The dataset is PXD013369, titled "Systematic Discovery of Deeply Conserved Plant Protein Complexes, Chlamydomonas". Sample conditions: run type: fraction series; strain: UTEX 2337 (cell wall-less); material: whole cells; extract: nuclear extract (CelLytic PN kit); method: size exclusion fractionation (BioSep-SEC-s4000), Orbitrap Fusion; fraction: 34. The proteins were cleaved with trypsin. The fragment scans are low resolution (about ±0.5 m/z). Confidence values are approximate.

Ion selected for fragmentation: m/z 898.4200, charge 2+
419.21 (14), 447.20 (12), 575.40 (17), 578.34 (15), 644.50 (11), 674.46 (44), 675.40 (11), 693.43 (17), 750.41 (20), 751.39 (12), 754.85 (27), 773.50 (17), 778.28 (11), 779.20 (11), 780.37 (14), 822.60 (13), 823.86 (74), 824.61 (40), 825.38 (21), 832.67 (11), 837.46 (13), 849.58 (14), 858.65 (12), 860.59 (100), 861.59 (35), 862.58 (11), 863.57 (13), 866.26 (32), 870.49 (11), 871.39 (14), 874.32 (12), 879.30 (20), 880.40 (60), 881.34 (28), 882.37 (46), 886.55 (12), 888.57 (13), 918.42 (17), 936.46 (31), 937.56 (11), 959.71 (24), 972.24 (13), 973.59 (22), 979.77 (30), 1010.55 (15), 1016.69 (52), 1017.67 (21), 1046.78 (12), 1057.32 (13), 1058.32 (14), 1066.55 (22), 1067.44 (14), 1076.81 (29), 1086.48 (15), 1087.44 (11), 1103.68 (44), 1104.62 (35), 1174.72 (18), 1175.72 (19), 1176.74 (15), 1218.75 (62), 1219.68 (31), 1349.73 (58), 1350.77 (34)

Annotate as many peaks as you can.
575.40 = y5+, 674.46 = y6+ +V, 773.50 = y7+ +V, 860.59 = y8+ +S, 959.71 = y9+ +V, 1016.69 = y10+ +G, 1103.68 = y11+ +S, 1218.75 = y12+ +D, 1349.73 = y13+ +M, 447.20 = b4+, 578.34 = b5+ +M, 693.43 = b6+ +D, 780.37 = b7+ +S, 837.46 = b8+ +G, 936.46 = b9+ +V, 918.42 = b9-H2O+, 419.21 = a4+, 861.59 = y8+ iso1, 937.56 = b9+ iso1, 1017.67 = y10+ iso1, 1104.62 = y11+ iso1, 1219.68 = y12+ iso1

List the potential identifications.
MSDIMDSGVSVVEDLAK - 0.99

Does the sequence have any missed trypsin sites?
None.

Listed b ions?
b4, b5, b6, b7, b8 and b9.

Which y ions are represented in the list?
y5, y6, y7, y8, y9, y10, y11, y12 and y13.